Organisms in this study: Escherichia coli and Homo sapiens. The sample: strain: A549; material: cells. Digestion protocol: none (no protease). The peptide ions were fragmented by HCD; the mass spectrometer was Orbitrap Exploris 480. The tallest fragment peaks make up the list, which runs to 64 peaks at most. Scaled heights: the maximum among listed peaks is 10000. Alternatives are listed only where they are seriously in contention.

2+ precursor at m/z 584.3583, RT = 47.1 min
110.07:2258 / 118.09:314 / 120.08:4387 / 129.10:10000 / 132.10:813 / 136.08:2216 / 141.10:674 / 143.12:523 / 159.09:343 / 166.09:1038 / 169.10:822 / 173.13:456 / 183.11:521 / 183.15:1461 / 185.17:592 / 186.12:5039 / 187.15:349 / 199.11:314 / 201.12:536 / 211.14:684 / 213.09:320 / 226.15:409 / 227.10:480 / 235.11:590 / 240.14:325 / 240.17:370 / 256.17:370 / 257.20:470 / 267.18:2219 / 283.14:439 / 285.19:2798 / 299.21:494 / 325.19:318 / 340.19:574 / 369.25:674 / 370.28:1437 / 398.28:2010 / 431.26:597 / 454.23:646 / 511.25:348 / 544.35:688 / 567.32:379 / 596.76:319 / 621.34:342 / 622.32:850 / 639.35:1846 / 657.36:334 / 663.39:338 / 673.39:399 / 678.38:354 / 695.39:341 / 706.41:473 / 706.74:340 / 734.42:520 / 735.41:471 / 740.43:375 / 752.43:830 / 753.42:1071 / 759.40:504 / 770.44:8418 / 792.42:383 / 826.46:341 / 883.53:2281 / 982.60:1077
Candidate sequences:
#1 GKVIPELNGKL, probability 0.50
#2 GKVLPELNGKL, probability 0.50
These differ only by I and L, which have the same mass.
Identified fragments under the best match: y7 (770.44); b2 (186.12); b3 (285.19); y8 (883.53); b3-H2O (267.18); b4 (398.28); PELNGK internal (639.35); IP-CO internal (183.15); a4 (370.28); y9 (982.60); y7-NH3 (753.42); y7-H2O (752.43); b2-NH3 (169.10); y1 (132.10); y5 (544.35); IP internal (211.14); PELN internal (454.23); y4 (431.26); IPE internal (340.19); y3-H2O (299.21); PE internal (227.10); a3 (257.20); y6 (673.39); PELNG internal (511.25); PE-CO internal (199.11)